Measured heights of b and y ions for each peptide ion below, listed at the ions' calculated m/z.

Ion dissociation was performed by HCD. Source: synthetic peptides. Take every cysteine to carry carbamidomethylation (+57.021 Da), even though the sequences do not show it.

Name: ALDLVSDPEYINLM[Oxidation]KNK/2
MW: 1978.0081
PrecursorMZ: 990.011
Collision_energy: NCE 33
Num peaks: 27
147.11 1 y1+
185.13 12 b2+
261.16 6 y2+
300.16 100 b3+
389.25 5 y3+
413.24 41 b4+
512.31 12 b5+
536.29 9 y4+
599.34 3 b6+
633.33 11 y10++
649.37 6 y5+
690.85 1 y11++
714.37 4 b7+
734.36 5 y12++
763.41 12 y6+
783.90 3 y13++
840.44 2 y14++
876.50 5 y7+
897.95 2 y15++
1039.56 5 y8+
1103.53 1 b10+
1168.60 2 y9+
1216.61 1 b11+
1265.66 36 y10+
1380.68 6 y11+
1467.71 14 y12+
1566.78 3 y13+

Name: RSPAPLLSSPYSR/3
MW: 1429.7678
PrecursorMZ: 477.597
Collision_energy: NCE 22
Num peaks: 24
175.12 1 y1+
206.62 1 b4++
255.15 46 b5++
261.64 25 y4++
305.15 9 y5++
311.69 18 b6++
348.67 4 y6++
368.23 28 b7++
405.21 5 y7++
411.75 17 b8++
412.23 36 b4+
425.21 4 y3+
455.26 2 b9++
509.28 1 b5+
510.28 5 y9++
522.27 68 y4+
609.30 30 y5+
622.37 100 b6+
696.33 75 y6+
735.45 17 b7+
809.42 18 y7+
822.48 4 b8+
909.52 4 b9+
922.50 2 y8+

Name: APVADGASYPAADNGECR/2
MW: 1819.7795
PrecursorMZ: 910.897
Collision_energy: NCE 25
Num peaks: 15
268.17 14 b3+
339.20 12 b4+
454.23 11 b5+
511.25 14 b6+
521.21 14 y4+
582.29 13 b7+
635.26 14 y5+
669.32 12 b8+
750.28 10 y6+
832.38 13 b9+
989.41 100 y9+
1152.47 22 y10+
1239.51 29 y11+
1367.56 18 y13+
1482.59 19 y14+

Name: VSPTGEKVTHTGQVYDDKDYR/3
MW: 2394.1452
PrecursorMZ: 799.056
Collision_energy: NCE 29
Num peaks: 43
175.12 4 y1+
187.11 12 b2+
338.18 78 y2+
406.18 1 y6++
442.23 1 b5+
453.21 2 y3+
487.71 2 y7++
518.77 1 b10++
537.25 2 y8++
569.30 6 b11++
571.27 1 b6+
581.30 10 y4+
597.81 1 b12++
601.28 1 y9++
629.79 3 y10++
661.84 9 b13++
680.31 9 y11++
696.33 8 y5+
711.37 6 b14++
748.84 7 y12++
792.90 1 b15++
798.44 100 b8+
811.36 8 y6+
848.90 6 y14++
850.42 4 b16++
899.48 1 b9+
907.93 2 b17++
912.95 8 y15++
974.42 22 y7+
977.47 4 y16++
1005.98 14 y17++
1029.49 12 b19++
1036.54 2 b10+
1056.50 14 y18++
1073.49 8 y8+
1105.03 29 y19++
1137.59 1 b11+
1148.55 4 y20++
1201.55 2 y9+
1258.57 8 y10+
1359.62 6 y11+
1496.68 1 y12+
1597.72 1 y13+

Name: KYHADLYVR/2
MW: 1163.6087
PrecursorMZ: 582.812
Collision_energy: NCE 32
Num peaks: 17
175.12 11 y1+
274.19 1 y2+
292.17 7 b2+
364.69 1 b6++
429.22 8 b3+
437.23 100 y7++
500.26 2 b4+
518.76 18 y8++
550.33 25 y4+
615.29 3 b5+
665.36 24 y5+
728.37 1 b6+
736.40 58 y6+
873.46 46 y7+
891.44 2 b7+
990.50 1 b8+
1036.52 21 y8+